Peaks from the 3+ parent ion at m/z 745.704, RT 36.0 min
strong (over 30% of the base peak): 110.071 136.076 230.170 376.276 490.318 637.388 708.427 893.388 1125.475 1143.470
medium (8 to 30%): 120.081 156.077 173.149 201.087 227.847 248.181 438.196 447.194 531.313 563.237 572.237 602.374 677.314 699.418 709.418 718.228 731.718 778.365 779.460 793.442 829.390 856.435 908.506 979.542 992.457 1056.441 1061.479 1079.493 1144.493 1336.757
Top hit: [TMT6plex]-M[Oxidation]NADTDYSIAEAAFNK[TMT6plex]
Confidence: confident
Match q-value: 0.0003
From protein: Maltose/maltodextrin-binding periplasmic protein (malE, P0AEX9)
Location: 230-245
Measured neutral mass: 2234.090 Da
Peptide ends: one end was not made by the enzyme
What each peak is: {"120.081": "imm F", "136.076": "imm Y", "201.087": "internal AE", "230.170": "cleaved tag", "376.276": "y1+", "490.318": "y2+", "637.388": "y3+", "677.314": "b4+", "708.427": "y4+", "778.365": "b5+", "779.460": "y5+", "829.390": "b6-CH4SO+", "893.388": "b6+", "908.506": "y6+", "979.542": "y7+", "992.457": "b7-CH4SO+", "1056.441": "b7+", "1125.475": "b8-H2O+", "1143.470": "b8+"}

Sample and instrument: Taxonomy: Homo sapiens. Sample conditions: material: vitreous humor. The peptides come from proteins digested with trypsin. Precursors were fragmented using HCD; instrument: Orbitrap Exploris 480.